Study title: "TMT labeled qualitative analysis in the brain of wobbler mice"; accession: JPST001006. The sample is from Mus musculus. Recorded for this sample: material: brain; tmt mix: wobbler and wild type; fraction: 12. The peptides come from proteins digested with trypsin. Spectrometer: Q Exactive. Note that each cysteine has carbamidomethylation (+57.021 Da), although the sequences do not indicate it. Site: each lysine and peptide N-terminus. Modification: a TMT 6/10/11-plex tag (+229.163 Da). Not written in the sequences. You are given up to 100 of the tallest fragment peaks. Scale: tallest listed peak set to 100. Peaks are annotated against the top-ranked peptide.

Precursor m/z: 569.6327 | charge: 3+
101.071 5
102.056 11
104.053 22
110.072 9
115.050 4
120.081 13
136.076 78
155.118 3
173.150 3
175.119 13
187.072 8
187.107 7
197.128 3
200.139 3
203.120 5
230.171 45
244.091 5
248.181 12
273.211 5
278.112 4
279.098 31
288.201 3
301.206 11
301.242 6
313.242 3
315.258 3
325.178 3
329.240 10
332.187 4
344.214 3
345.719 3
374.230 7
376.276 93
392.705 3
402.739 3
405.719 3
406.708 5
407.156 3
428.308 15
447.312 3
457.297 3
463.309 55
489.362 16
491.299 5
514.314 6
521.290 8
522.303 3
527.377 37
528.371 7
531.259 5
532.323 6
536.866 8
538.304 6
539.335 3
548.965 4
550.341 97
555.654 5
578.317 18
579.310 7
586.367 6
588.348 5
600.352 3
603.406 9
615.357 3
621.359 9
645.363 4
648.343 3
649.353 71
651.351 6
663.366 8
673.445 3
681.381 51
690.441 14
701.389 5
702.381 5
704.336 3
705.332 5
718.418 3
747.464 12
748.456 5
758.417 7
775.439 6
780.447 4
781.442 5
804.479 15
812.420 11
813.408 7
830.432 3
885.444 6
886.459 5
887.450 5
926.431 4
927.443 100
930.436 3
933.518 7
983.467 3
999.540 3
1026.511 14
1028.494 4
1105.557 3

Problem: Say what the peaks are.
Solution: 376.28 y1 +K; 463.31 y2 +S; 550.34 y3 +S; 681.38 y4 +M; 780.45 y5 +V; 301.21 b1 +A; 521.29 b3 +YG; 578.32 b4 +G; 649.35 b5 +A; 812.42 b6 +Y; 927.44 b7 +D; 1026.51 b8 +V; 663.37 y4-18; 332.19 y4-18^2; 273.21 a1; 621.36 a5; 115.05 int. GG; 278.11 int. YGG; 279.10 int. YD; 407.16 int. GAYD; 104.05 Imm-M; 136.08 Imm-Y; 230.17 tag ion

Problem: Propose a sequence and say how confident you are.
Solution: AYGGAYDVMSSK, probability 99%

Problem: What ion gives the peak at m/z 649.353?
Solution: It is b5 at m/z 649.353: the first 5 residues (AYGGA), charge 1+.